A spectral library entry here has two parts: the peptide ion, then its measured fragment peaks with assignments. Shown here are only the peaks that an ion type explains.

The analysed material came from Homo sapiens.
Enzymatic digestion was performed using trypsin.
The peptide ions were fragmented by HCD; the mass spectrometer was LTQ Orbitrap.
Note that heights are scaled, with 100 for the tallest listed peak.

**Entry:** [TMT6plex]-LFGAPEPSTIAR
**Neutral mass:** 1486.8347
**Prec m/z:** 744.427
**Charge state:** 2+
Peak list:
112.087: 4 = imm. R-NH3
120.081: 7 = imm. F
157.097: 2 = int(PS-CO)
158.093: 6 = y1-NH3
167.082: 4 = int(PS-H2O)
169.097: 2 = int(AP)
175.119: 30 = y1
185.092: 3 = int(PS)
199.108: 3 = int(PE-CO)
205.097: 2 = int(FG)
227.103: 8 = int(PE)
229.130: 6 = y2-NH3
230.170: 100 = intact tag
246.156: 4 = y2
268.130: 10 = int(PST-H2O)
286.140: 6 = int(PST)
315.260: 23 = a1
324.156: 2 = int(PEP)
342.214: 2 = y3-NH3
343.255: 30 = b1
359.241: 3 = y3
399.224: 3 = int(PSTI)
462.328: 5 = a2
470.262: 3 = int(PSTIA)
490.323: 12 = b2
547.346: 20 = b3
573.305: 4 = y11++
590.387: 12 = a4
618.382: 29 = b4
626.363: 3 = y6-H2O
627.348: 7 = y6-NH3
644.373: 37 = y6
816.484: 7 = a6
844.477: 25 = b6
853.441: 3 = y8-NH3
870.469: 18 = y8
941.507: 5 = y9
998.527: 15 = y10
1010.556: 2 = b8-H2O
1028.559: 2 = b8
1111.601: 3 = b9-H2O
1127.586: 2 = y11-H2O
1129.605: 3 = b9
1145.597: 21 = y11
Estimated probability: 0.99

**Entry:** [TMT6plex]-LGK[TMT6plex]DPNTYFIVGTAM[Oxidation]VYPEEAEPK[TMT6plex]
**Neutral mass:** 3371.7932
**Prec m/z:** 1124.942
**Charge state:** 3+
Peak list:
120.081: 8 = imm. F
136.076: 8 = imm. Y
230.171: 100 = intact tag
315.261: 10 = a1
343.255: 18 = b1
376.276: 31 = y1
436.785: 33 = b4++
473.329: 65 = y2
592.858: 16 = b7++
673.411: 10 = y4
674.386: 28 = b8++
747.921: 57 = b9++
804.465: 32 = b10++
854.000: 18 = b11++
872.562: 25 = b4
1011.527: 34 = y7-NH3
1028.547: 33 = y7
1191.604: 10 = y8
Estimated probability: 0.99

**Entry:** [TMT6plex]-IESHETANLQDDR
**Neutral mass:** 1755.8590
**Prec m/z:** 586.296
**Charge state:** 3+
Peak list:
110.071: 100 = imm. H
112.087: 4 = imm. R-NH3
145.097: 2 = int(TA-CO)
155.082: 1 = int(TA-H2O)
157.109: 1 = y1-H2O
158.092: 5 = y1-NH3
173.092: 3 = int(TA)
175.119: 35 = y1
186.088: 3 = int(AN)
197.103: 4 = int(SH-CO)
200.139: 2 = int(NL-CO)
213.087: 3 = int(ET-H2O)
225.099: 3 = int(SH)
228.135: 2 = int(NL)
230.170: 17 = intact tag
231.098: 2 = int(ET)
242.150: 2 = int(LQ)
244.093: 1 = int(QD)
267.108: 3 = int(HE)
273.119: 5 = y2-NH3
287.135: 3 = int(TAN)
290.146: 35 = y2
299.172: 1 = int(ANL)
315.259: 5 = a1
339.692: 7 = b4-H2O++
343.254: 9 = b1
348.698: 26 = b4++
354.141: 2 = int(ESH)
359.119: 1 = int(QDD)
388.146: 2 = y3-NH3
404.214: 2 = b5-H2O++
405.173: 4 = y3
413.219: 17 = b5++
444.301: 4 = a2
454.738: 17 = b6-H2O++
455.189: 1 = int(SHET)
463.743: 9 = b6++
472.297: 31 = b2
490.258: 4 = b7-H2O++
499.262: 3 = b7++
516.203: 3 = y4-NH3
531.334: 11 = a3
533.232: 6 = y4
541.318: 11 = b3-H2O
547.277: 3 = b8-H2O++
556.282: 2 = b8++
559.329: 53 = b3
646.316: 7 = y5
668.395: 8 = a4
678.377: 3 = b4-H2O
696.389: 11 = b4
743.333: 4 = y6-NH3
760.359: 10 = y6
797.435: 1 = a5
814.371: 1 = y7-NH3
825.431: 2 = b5
831.397: 12 = y7
914.439: 1 = y8-H2O
915.421: 2 = y8-NH3
932.442: 14 = y8
1043.475: 4 = y9-H2O
1061.486: 6 = y9
Estimated probability: 0.99

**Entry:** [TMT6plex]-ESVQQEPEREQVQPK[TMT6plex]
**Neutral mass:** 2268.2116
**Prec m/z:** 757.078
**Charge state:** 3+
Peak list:
199.108: 4 = int(EP-CO)
227.103: 7 = int(EP)
230.170: 82 = intact tag
257.124: 4 = int(QQ)
331.218: 15 = a1
359.214: 28 = b1
376.275: 22 = y1
418.250: 8 = a2
428.234: 4 = b2-H2O
446.245: 27 = b2
473.329: 100 = y2
512.247: 3 = int(EPER)
517.318: 10 = a3
527.301: 5 = b3-H2O
545.313: 26 = b3
548.819: 5 = y7-NH3++
557.333: 13 = y7++
583.376: 8 = y3-H2O
584.361: 17 = y3-NH3
601.389: 14 = y3
645.378: 7 = a4
656.839: 5 = b9++
670.381: 43 = y9++
673.371: 29 = b4
700.455: 7 = y4
721.362: 7 = b10++
734.904: 4 = y10++
751.072: 4 = precursor-H2O+++
751.405: 13 = precursor-NH3+++
773.435: 7 = a5
785.392: 17 = b11++
798.930: 7 = y11++
801.429: 27 = b5
811.489: 5 = y5-NH3
828.515: 6 = y5
834.930: 10 = b12++
854.449: 6 = y12-NH3++
862.961: 8 = y12++
898.949: 18 = b13++
902.476: 11 = a6
912.492: 4 = y13++
913.449: 4 = b6-NH3
930.474: 42 = b6
956.013: 11 = y14++
957.550: 8 = y6
1156.573: 4 = b8
1322.730: 6 = y9-NH3
1339.760: 7 = y9
1424.682: 4 = b10-NH3
1441.722: 3 = b10
1768.904: 4 = a13
1796.901: 4 = b13
Estimated probability: 0.99